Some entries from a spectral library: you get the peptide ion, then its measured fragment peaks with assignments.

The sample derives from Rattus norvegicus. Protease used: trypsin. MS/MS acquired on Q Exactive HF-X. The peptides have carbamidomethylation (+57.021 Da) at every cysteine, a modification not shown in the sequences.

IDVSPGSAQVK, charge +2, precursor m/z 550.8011
x=77.811 y=24
x=84.081 y=36 [K-NH3 immonium]
x=86.097 y=999 [L/I immonium]
x=87.342 y=23
x=110.071 y=23
x=110.610 y=25
x=129.102 y=80 [y1-H2O]
x=130.086 y=45 [y1-NH3]
x=136.075 y=74
x=136.385 y=22
x=147.112 y=53 [y1]
x=155.081 y=38 [internal-PG]
x=157.133 y=27
x=159.112 y=67 [internal-VS-CO]
x=183.112 y=120
x=185.092 y=46 [internal-SP]
x=187.107 y=255 [internal-VS]
x=201.123 y=342 [a2]
x=213.086 y=57
x=215.102 y=61 [internal-DV]
x=229.118 y=944 [b2]
x=239.094 y=46
x=242.112 y=29 [internal-SPG]
x=271.129 y=32
x=283.144 y=51
x=284.123 y=52 [internal-DVS-H2O]
x=295.139 y=29
x=300.191 y=33 [a3]
x=302.135 y=121 [internal-DVS]
x=311.137 y=24
x=313.149 y=50 [internal-PGSA]
x=316.149 y=28
x=328.113 y=37
x=328.186 y=172 [b3]
x=330.178 y=50
x=343.694 y=137 [y7(2+)]
x=356.228 y=39 [y3-H2O]
x=357.212 y=36 [y3-NH3]
x=364.968 y=24
x=374.238 y=96 [y3]
x=387.209 y=36 [y8(2+)]
x=397.207 y=63 [b4-H2O]
x=415.216 y=52 [b4]
x=441.207 y=147 [internal-PGSAQ]
x=445.275 y=64 [y4]
x=510.226 y=32
x=528.238 y=59
x=532.307 y=35 [y5]
x=540.276 y=110 [internal-PGSAQV]
x=589.330 y=156 [y6]
x=590.325 y=31
x=627.306 y=63
x=659.345 y=35
x=668.370 y=34 [y7-H2O]
x=669.352 y=36 [y7-NH3]
x=686.381 y=720 [y7]
x=755.403 y=37 [y8-H2O]
x=773.413 y=368 [y8]
x=790.428 y=30
x=807.442 y=24
x=846.325 y=25
x=872.481 y=113 [y9]
x=942.316 y=24
x=987.504 y=90 [y10]
Probability: 99%

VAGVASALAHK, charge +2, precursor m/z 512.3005
x=72.081 y=999 [V immonium]
x=89.918 y=19
x=90.287 y=20
x=107.090 y=18
x=110.071 y=58 [H immonium]
x=129.102 y=307 [y1-H2O]
x=130.086 y=23 [y1-NH3]
x=137.798 y=18
x=143.118 y=668 [a2]
x=147.113 y=35 [y1]
x=156.077 y=31
x=157.097 y=75 [internal-GV]
x=171.105 y=32
x=171.113 y=497 [b2]
x=183.113 y=36
x=200.139 y=44 [a3]
x=209.103 y=58 [internal-AH]
x=226.872 y=20
x=226.885 y=60
x=228.134 y=669 [b3]
x=248.540 y=19
x=266.161 y=104 [y2-H2O]
x=271.175 y=28
x=284.172 y=263 [y2]
x=285.056 y=22
x=299.171 y=75 [internal-AGVA]
x=299.208 y=295 [a4]
x=304.263 y=19
x=306.519 y=20
x=314.620 y=20
x=322.186 y=22 [internal-LAH]
x=327.202 y=79 [b4]
x=349.202 y=23 [y7(2+)]
x=355.209 y=136 [y3]
x=368.194 y=21
x=370.245 y=26
x=381.818 y=20
x=427.250 y=36 [y9(2+)]
x=462.768 y=41 [y10(2+)]
x=468.292 y=32 [y4]
x=480.255 y=44
x=523.297 y=26
x=539.329 y=67 [y5]
x=551.292 y=42
x=569.303 y=23
x=626.362 y=173 [y6]
x=679.386 y=83 [y7-H2O]
x=697.399 y=438 [y7]
x=710.617 y=20
x=796.466 y=46 [y8]
x=853.490 y=263 [y9]
x=924.520 y=64 [y10]
Probability: 99%